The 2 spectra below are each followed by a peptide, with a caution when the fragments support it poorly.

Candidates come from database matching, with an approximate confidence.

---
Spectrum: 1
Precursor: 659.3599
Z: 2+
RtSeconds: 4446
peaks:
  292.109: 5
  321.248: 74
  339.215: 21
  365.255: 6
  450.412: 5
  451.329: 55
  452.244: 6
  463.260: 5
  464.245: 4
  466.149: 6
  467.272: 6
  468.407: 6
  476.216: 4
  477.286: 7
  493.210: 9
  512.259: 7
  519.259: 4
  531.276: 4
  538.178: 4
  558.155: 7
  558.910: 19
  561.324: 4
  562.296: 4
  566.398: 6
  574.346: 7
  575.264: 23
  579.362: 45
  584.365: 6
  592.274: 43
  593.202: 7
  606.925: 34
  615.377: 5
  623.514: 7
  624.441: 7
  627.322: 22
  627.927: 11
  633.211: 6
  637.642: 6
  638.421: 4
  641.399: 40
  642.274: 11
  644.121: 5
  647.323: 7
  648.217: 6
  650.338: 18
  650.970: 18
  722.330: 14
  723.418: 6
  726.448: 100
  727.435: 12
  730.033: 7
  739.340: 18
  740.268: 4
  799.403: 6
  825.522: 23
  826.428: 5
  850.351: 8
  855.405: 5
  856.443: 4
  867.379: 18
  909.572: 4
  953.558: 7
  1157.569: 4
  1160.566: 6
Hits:
1. SNYQVFQK[TMTpro]	99%
Calculated mass: 1316.7049 Da
Precursor mass error: +0.2 ppm
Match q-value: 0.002
Protein's organism: Homo sapiens
Marked peaks:
- y1, 451.329
- y5++, 477.286
- b4, 493.210
- b5-NH3, 575.264
- y2, 579.362
- b5, 592.274
- parent-H2O++, 650.338
- b6-NH3, 722.330
- y3, 726.448
- b6, 739.340
- y4, 825.522
- b7-NH3, 850.351
- b7, 867.379
- y5, 953.558

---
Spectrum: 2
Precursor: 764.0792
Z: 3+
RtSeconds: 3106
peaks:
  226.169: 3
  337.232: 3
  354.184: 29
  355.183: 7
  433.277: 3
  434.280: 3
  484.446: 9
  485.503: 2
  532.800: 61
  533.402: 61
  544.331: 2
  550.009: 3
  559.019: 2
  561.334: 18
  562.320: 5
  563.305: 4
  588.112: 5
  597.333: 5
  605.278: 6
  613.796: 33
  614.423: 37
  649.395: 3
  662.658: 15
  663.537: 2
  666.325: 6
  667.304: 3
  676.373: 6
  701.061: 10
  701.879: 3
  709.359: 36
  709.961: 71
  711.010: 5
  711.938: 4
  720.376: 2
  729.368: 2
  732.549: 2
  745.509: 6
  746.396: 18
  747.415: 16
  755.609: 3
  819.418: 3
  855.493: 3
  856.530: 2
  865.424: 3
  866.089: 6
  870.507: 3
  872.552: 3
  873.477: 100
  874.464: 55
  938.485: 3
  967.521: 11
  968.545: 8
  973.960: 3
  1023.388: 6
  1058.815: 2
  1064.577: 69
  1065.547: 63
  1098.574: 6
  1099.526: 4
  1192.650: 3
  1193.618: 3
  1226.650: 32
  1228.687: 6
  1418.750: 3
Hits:
1. [TMTpro]-QQPSQPQQPPPTQQAVAR	80%
Marked peaks:
- int QPQ, 354.184
- int QPQ 13C, 355.183
- b1, 433.277
- y10++, 532.800
- y5, 544.331
- b2, 561.334
- int PSQPQQ, 666.325
- y13++, 709.359
- b5-H2O, 855.493
- y16++, 865.424
- y8, 870.507
- b5, 873.477
- y9, 967.521
- y10, 1064.577
- b7, 1098.574
- y11, 1192.650
- b8, 1226.650

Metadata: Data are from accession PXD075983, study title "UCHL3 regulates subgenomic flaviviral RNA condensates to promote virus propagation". The sample derives from Homo sapiens. Conditions of this sample: strain: HEK293; material: streptavidin pulldown of cell lysate; extract: biotinylated proteins (BASU proximity labelling, streptavidin enrichment); mixed conditions: ZIKV sfRNA-BoxB or control RNA motif, Zika virus or mock infection. Digested with trypsin. The fragmentation method was CID, and the measurements were made on Q Exactive HF.